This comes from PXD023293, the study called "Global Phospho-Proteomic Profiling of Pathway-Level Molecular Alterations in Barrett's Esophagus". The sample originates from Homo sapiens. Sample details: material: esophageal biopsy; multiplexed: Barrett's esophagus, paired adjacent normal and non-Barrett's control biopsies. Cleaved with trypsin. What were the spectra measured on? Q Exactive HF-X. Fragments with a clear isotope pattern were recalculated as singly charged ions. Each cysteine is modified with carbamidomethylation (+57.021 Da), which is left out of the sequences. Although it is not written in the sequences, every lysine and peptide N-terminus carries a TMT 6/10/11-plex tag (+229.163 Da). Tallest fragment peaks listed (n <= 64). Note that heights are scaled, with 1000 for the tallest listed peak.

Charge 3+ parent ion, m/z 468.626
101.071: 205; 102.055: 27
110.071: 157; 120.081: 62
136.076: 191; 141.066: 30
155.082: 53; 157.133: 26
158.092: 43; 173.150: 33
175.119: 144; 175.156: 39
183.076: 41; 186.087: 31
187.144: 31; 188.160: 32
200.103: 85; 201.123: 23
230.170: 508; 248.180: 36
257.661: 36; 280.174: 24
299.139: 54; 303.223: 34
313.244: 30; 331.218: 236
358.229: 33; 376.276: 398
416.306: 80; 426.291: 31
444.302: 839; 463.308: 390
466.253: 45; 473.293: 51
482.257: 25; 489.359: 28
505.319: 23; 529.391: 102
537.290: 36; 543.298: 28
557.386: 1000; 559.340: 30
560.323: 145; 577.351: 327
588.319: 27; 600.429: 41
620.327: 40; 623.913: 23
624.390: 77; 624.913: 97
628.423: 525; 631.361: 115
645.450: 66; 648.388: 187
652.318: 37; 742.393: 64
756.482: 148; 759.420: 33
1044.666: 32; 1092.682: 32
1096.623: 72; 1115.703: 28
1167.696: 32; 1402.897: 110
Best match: TLLAQANSK (0.99)
Modifications: only the fixed ones | Molecular formula: C56[13C]8H112N14[15N]2O18 | Matched intensity: 73% | Cleavages seen: 8 of 8 | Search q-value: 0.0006 | Organism: Homo sapiens
Peaks accounted for:
101.07 → imm(Q)
158.09 → internal AN-CO
186.09 → internal AN
200.10 → internal AQ
230.17 → tag ion
280.17 → y(3)-H2O 2+
303.22 → a(1)
331.22 → b(1)
376.28 → y(1)
416.31 → a(2)
426.29 → b(2)-H2O
444.30 → b(2)
463.31 → y(2)
529.39 → a(3)
557.39 → b(3)
559.34 → y(3)-H2O
560.32 → y(3)-NH3
577.35 → y(3)
600.43 → a(4)
628.42 → b(4)
631.36 → y(4)-NH3
648.39 → y(4)
756.48 → b(5)
759.42 → y(5)-NH3